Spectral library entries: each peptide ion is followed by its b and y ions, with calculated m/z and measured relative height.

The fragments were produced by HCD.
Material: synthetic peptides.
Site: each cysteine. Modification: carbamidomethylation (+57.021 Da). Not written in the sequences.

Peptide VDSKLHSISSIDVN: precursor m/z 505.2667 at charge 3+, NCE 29
133.061 (0.995)(y1) 215.103 (0.215)(b2) 232.129 (0.097)(y2)
302.135 (0.027)(b3) 384.206 (0.022)(b7(2+)) 484.264 (0.071)(b9(2+))
527.780 (0.161)(b10(2+)) 584.322 (0.093)(b11(2+)) 641.836 (1.000)(b12(2+))
680.373 (0.069)(b6) 691.370 (0.034)(b13(2+)) 767.405 (0.022)(b7)
880.489 (0.071)(b8) 967.521 (0.039)(b9) 1054.553 (0.049)(b10)
1167.637 (0.026)(b11) 1282.664 (0.150)(b12)

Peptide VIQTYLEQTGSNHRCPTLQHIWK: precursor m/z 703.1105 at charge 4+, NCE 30
147.113 (0.214)(y1) 213.160 (1.000)(b2) 333.192 (0.704)(y2)
341.218 (0.356)(b3) 442.266 (0.086)(b4) 446.276 (0.177)(y3)
583.335 (0.144)(y4) 612.309 (0.128)(y15(3+)) 654.995 (0.079)(y16(3+))
669.859 (0.117)(y10(2+)) 698.010 (0.343)(y17(3+)) 735.704 (0.496)(y18(3+))
736.362 (0.438)(b13(2+)) 738.388 (0.164)(y11(2+)) 790.059 (0.425)(y19(3+))
795.410 (0.128)(y12(2+)) 823.741 (0.581)(y20(3+)) 838.926 (0.148)(y13(2+))
866.427 (0.605)(y21(3+)) 867.436 (0.782)(y14(2+)) 917.960 (0.710)(y15(2+))
981.989 (0.438)(y16(2+)) 1046.511 (0.601)(y17(2+)) 1103.053 (0.462)(y18(2+))
1184.584 (0.194)(y19(2+))

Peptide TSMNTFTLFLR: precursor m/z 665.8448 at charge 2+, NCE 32
175.119 (0.257)(y1) 189.087 (0.535)(b2) 288.203 (0.162)(y2)
320.127 (0.046)(b3) 434.170 (0.105)(b4) 435.271 (0.356)(y3)
535.218 (0.048)(b5) 548.355 (0.321)(y4) 571.805 (0.019)(y9(2+))
649.403 (0.874)(y5) 682.286 (0.013)(b6) 796.472 (0.985)(y6)
897.519 (0.764)(y7) 1011.562 (1.000)(y8) 1142.603 (0.388)(y9)
1229.635 (0.069)(y10)

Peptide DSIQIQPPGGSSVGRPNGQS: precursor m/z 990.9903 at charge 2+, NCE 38
203.066 (0.131)(b2) 316.150 (0.304)(b3) 444.209 (0.391)(b4)
502.226 (0.109)(y5) 557.293 (0.100)(b5) 600.292 (0.143)(y13(2+))
648.818 (0.287)(y14(2+)) 658.327 (0.048)(y6) 715.348 (0.157)(y7)
814.417 (0.066)(y8) 901.449 (0.067)(y9) 988.481 (0.056)(y10)
1102.524 (0.213)(y12) 1199.576 (0.311)(y13) 1296.629 (1.000)(y14)
1424.688 (0.085)(y15)

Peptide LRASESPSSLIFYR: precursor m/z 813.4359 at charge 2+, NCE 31
175.119 (0.872)(y1) 270.192 (0.366)(b2) 338.182 (0.088)(y2)
341.230 (0.054)(b3) 485.251 (0.312)(y3) 491.771 (0.045)(y8(2+))
514.772 (0.069)(b10(2+)) 557.304 (0.567)(b5) 571.314 (0.075)(b11(2+))
598.335 (0.185)(y4) 644.336 (0.216)(b6) 644.848 (0.048)(b12(2+))
711.419 (0.051)(y5) 756.894 (0.194)(y13(2+)) 828.421 (0.062)(b8)
885.483 (0.049)(y7) 915.453 (0.226)(b9) 982.536 (0.890)(y8)
1028.537 (0.512)(b10) 1069.568 (1.000)(y9) 1141.621 (0.573)(b11)
1198.610 (0.204)(y10) 1285.642 (0.421)(y11) 1288.690 (0.323)(b12)
1356.679 (0.772)(y12) 1451.753 (0.088)(b13)

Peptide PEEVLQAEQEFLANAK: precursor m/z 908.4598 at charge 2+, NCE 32
147.113 (0.073)(y1) 218.150 (0.100)(y2) 227.103 (0.503)(b2)
332.193 (0.189)(y3) 356.145 (1.000)(b3) 403.230 (0.264)(y4)
455.214 (0.602)(b4) 516.314 (0.159)(y5) 568.298 (0.162)(b5)
663.382 (0.129)(y6) 696.356 (0.083)(b6) 767.393 (0.050)(b7)
792.425 (0.090)(y7) 896.436 (0.035)(b8) 920.484 (0.105)(y8)
1024.495 (0.014)(b9) 1049.526 (0.142)(y9) 1120.563 (0.225)(y10)
1153.537 (0.035)(b10) 1248.622 (0.167)(y11) 1361.706 (0.211)(y12)
1460.774 (0.046)(y13) 1589.817 (0.035)(y14)

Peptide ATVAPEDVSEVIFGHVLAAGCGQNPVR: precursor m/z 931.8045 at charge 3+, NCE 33
173.092 (0.352)(b2) 175.119 (0.253)(y1) 272.160 (0.633)(b3)
343.198 (0.335)(b4) 371.240 (0.213)(y3) 485.283 (0.100)(y4)
670.363 (0.095)(y6) 689.854 (0.043)(y13(2+)) 718.365 (0.075)(y14(2+))
791.899 (0.083)(y15(2+)) 830.394 (0.090)(y7) 848.441 (0.141)(y16(2+))
887.415 (0.468)(y8) 897.975 (0.093)(y17(2+)) 958.452 (0.477)(y9)
962.497 (0.124)(y18(2+)) 1006.013 (0.291)(y19(2+)) 1029.489 (0.487)(y10)
1055.547 (0.155)(y20(2+)) 1113.060 (0.205)(y21(2+)) 1142.573 (0.743)(y11)
1177.582 (0.147)(y22(2+)) 1211.615 (0.106)(b12) 1226.108 (1.000)(y23(2+))
1241.642 (0.373)(y12) 1261.626 (0.189)(y24(2+)) 1378.701 (0.216)(y13)
1435.722 (0.427)(y14) 1582.791 (0.375)(y15) 1695.875 (0.137)(y16)
1794.943 (0.052)(y17)